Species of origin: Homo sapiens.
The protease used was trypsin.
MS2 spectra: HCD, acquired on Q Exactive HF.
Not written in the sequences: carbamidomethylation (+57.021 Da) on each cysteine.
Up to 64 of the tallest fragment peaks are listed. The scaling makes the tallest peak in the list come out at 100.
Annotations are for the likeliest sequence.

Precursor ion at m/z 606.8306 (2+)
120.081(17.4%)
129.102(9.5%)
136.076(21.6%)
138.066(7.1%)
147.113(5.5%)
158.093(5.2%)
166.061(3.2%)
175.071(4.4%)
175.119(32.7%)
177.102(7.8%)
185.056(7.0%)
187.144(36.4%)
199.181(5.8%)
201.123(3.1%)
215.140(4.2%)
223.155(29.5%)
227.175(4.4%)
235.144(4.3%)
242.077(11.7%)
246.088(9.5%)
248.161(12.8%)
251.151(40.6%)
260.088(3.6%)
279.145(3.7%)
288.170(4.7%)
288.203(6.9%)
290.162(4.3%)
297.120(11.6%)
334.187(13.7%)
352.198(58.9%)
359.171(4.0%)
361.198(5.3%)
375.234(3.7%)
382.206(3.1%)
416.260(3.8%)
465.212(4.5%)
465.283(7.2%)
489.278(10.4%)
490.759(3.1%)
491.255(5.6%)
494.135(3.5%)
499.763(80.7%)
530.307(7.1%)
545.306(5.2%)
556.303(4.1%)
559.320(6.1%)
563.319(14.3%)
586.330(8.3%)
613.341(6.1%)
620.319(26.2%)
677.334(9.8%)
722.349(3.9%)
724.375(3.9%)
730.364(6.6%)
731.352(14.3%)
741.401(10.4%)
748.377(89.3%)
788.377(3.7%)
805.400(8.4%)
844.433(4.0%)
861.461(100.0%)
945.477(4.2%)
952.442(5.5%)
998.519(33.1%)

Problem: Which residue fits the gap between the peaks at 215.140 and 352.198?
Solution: It works out to 137.058, which fits histidine (H) (residue mass 137.059).

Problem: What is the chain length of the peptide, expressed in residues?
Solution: Length: 10 residues.

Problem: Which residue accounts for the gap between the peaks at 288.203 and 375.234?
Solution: The separation is 87.031, consistent with serine (S) at residue mass 87.032.

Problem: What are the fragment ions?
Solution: 158.093 y1-NH3, 175.119 y1, 187.144 a2, 201.123 internal-SL, 215.140 b2, 223.155 internal-LH-CO, 251.151 internal-LH, 288.170 b5-H2O^2, 288.203 y2, 334.187 b3-H2O, 352.198 b3, 375.234 y3, 465.283 b4, 489.278 y4, 490.759 y8-H2O^2, 491.255 y8-NH3^2, 499.763 y8^2, 556.303 y9^2, 620.319 y5, 724.375 b6, 730.364 y6-H2O, 731.352 y6-NH3, 748.377 y6, 844.433 y7-NH3, 861.461 y7, 998.519 y8

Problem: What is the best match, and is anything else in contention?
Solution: TLHLQMNSLR (prob. 0.99)

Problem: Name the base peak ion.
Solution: Identity of m/z 861.461: y7 - the last 7 residues (LQMNSLR), charge 1+.